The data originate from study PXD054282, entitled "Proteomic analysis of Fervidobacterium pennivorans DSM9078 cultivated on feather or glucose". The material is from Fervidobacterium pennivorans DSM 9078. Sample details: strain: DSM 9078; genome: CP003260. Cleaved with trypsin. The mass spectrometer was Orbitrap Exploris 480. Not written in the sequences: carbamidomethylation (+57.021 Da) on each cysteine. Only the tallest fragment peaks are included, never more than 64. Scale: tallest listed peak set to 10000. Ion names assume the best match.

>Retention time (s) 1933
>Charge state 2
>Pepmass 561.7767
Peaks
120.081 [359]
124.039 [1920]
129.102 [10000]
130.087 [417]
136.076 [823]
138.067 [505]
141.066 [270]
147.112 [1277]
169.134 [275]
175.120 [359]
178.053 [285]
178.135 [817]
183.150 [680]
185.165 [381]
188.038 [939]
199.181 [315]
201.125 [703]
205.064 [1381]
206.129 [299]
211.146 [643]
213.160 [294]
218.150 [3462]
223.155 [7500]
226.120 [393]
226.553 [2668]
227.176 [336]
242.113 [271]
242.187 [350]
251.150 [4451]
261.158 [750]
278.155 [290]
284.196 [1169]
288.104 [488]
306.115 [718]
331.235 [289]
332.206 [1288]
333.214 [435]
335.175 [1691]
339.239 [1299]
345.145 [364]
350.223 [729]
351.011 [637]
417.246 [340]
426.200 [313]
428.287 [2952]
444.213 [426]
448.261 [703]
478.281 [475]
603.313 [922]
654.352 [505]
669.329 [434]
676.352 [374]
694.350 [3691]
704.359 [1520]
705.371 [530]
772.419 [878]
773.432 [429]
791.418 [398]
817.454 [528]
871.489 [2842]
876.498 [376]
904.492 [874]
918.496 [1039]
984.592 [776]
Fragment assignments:
147.112	y1 +K
261.158	y2 +N
417.246	y4 +GV
603.313	y6 +GE
704.359	y7 +T
817.454	y8 +L
918.496	y9 +T
205.064	b2 +GM(+15.99)
306.115	b3 +T
129.102	y1-H2O
130.087	y1-NH3
141.066	b2-CH4SO
242.113	b3-CH4SO
288.104	b3-H2O
Potential peptides: {"GM(+15.99)TLTGEGVNK": "90%"}
Chemical formula: C45H79N13O18S; Theoretical neutral mass: 1121.5387 Da; Precursor error: +0.2 ppm; Species: Fervidobacterium pennivorans; Neutral mass: 1121.539 Da; Order not shown by the fragments: G1-M2, G6-E7, G8-V9